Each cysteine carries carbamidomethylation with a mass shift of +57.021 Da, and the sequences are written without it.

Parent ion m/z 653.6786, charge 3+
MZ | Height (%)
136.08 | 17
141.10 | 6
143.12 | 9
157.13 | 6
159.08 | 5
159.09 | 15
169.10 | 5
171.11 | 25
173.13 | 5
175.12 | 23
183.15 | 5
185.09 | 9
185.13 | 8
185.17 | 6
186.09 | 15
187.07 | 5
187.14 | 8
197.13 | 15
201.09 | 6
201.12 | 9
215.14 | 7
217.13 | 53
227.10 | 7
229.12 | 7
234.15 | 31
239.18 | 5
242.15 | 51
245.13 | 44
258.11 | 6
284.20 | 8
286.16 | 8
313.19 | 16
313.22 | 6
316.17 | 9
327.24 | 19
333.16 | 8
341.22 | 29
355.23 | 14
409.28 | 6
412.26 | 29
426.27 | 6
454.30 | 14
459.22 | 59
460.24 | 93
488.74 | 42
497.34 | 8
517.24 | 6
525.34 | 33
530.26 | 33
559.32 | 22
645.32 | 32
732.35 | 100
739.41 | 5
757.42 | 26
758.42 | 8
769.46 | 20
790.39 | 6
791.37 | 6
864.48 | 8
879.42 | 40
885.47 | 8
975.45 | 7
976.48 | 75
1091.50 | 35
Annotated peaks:
| m/z | ion |
|---|---|
| 732.35 | y(7)+ |
| 460.24 | y(4)+ |
| 976.48 | y(9)+ |
| 459.22 | int PFVD |
| 217.13 | int PF-CO |
| 242.15 | b(3)+ |
| 245.13 | int PF |
| 488.74 | y(9)++ |
| 879.42 | y(8)+ |
| 1091.50 | y(10)+ |
| 525.34 | b(6)+ |
| 645.32 | y(6)+ |
| 234.15 | y(2)+ |
| 341.22 | int GALV |
| 171.11 | b(2)+ |
| 769.46 | b(8)+ |
| 327.24 | a(4)+ |
| 186.09 | int GQ |
| 454.30 | b(5)+ |
| 355.23 | b(4)+ |
| 316.17 | int APF |
| 143.12 | a(2)+ |
| 284.20 | int ALV |
| 497.34 | a(6)+ |
| 185.13 | int AL |
| 227.10 | int PE |
| 141.10 | int AP-CO |
| 157.13 | int AL-CO |
| 517.24 | int PFSGQ |
| 169.10 | int AP |
Candidates:
* IGALVAPFVDPFSGQPESK, very strong
Modified residues: none; Formula: C91H139N21O27; Calculated mass: 1958.0149 Da; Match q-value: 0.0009; Precursor neutral mass: 1958.014 Da; Order not shown by the fragments: I1-G2, P7-F8, G14-Q15, P16-E17, S18-K19

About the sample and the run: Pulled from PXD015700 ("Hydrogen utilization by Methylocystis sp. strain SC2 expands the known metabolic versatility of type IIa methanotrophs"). The biological source of the sample is Methylocystis hydrogenophila. Sample conditions: strain: SC2; material: cells. For digestion, trypsin was used. Instrument used: Q Exactive.